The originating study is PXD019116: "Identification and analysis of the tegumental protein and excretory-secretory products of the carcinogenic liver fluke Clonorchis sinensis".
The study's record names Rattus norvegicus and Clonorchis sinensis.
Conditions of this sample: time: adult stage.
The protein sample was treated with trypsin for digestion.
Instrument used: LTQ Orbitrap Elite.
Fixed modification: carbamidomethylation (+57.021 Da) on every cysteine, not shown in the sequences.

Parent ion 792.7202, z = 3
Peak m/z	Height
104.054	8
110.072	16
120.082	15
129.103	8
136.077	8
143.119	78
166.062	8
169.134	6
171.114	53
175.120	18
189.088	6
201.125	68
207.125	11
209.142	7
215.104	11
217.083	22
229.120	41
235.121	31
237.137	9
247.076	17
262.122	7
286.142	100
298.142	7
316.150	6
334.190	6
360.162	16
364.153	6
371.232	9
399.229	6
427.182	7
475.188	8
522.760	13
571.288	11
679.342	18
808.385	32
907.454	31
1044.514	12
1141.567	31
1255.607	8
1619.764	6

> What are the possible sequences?
AVDLMDISEFNPHVESTQTSR
P(correct): 0.99

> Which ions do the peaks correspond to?
mz,ion
175.120,y1
679.342,y6
808.385,y7
907.454,y8
1044.514,y9
522.760,y9++
1141.567,y10
571.288,y10++
1255.607,y11
171.114,b2
286.142,b3
399.229,b4
143.119,a2
371.232,a4
189.088,ST internal
201.125,IS internal
207.125,PH-CO internal
209.142,HV-CO internal
215.104,VD internal
217.083,SE internal
229.120,DL internal
235.121,PH internal
237.137,HV internal
247.076,MD internal
262.122,FN internal
298.142,DIS-H2O internal
316.150,DIS internal
334.190,PHV internal
360.162,DLM internal
364.153,SEF internal
475.188,DLMD internal
104.054,immonium M
110.072,immonium H
120.082,immonium F

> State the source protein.
Formiminoglutamase (CLF_106198, G7YES7, Clonorchis sinensis), residues 301 to 321.

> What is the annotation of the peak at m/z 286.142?
The peak at m/z 286.142 belongs to b3, i.e. the first 3 residues (AVD), charge 1+.

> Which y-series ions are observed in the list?
y1, y6, y7, y8, y9, y10 and y11.